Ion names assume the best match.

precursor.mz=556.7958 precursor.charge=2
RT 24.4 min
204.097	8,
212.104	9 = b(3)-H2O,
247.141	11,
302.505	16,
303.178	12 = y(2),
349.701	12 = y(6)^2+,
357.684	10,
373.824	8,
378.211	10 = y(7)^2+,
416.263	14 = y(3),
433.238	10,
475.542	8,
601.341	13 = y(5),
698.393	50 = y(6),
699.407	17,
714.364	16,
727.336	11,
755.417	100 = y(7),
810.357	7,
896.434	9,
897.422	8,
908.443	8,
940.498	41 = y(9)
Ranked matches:
1. TAGQGPGQLQR [very strong, 99%]
Molecular formula: C45H77N17O16
Theoretical neutral mass: 1111.5734 Da
Explained intensity: 64%
Protein: Transforming growth factor beta receptor type 3 (TGFBR3, Q03167)
Neutral mass: 1111.577 Da
Stretches of unproven order: T1-A2, G3-Q4, G7-Q8, Q10-R11

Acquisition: The specimen is from Homo sapiens. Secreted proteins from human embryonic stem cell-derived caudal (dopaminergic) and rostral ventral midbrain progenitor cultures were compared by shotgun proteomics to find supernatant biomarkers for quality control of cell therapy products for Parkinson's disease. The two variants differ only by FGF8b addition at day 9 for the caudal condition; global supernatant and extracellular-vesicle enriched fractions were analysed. Sample details: method: label-free LC-MS/MS, Q Exactive HF-X. Peptides were produced with trypsin as the protease. Dissociation method: HCD.